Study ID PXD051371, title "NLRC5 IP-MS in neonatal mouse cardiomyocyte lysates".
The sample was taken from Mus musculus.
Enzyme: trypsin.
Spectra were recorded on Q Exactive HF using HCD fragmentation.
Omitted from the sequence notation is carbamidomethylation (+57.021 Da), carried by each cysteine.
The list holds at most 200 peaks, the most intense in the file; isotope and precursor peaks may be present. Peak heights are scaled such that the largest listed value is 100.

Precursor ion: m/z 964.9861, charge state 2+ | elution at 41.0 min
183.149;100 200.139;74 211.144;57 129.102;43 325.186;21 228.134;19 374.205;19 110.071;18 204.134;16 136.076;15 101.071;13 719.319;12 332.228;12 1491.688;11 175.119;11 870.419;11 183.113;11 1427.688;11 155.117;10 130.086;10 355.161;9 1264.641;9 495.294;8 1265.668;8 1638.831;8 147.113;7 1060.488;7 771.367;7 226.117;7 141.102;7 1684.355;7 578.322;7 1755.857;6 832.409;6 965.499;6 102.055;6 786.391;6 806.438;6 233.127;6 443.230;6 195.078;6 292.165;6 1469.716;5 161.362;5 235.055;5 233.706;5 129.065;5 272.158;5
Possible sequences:
1. NLPIYSEEIVEM[Oxidation]YKGK - very high, 99%
Error: -1.3 ppm | Protein's organism: Mus musculus | Precursor neutral mass: 1927.958 Da
Labelled peaks:
| m/z | ion |
|---|---|
| 147.11 | y1 |
| 204.13 | y2 |
| 332.23 | y3 |
| 495.29 | y4 |
| 771.37 | y6 |
| 1491.69 | y12 |
| 228.13 | b2 |
| 325.19 | b3 |
| 129.10 | y1-H2O |
| 130.09 | y1-NH3 |
| 806.44 | y7-CH4SO |
| 1264.64 | y11-CH4SO |
| 200.14 | a2 |
| 374.21 | int PIY |
| 719.32 | int PIYSEE |
| 102.06 | E immonium |
| 136.08 | Y immonium |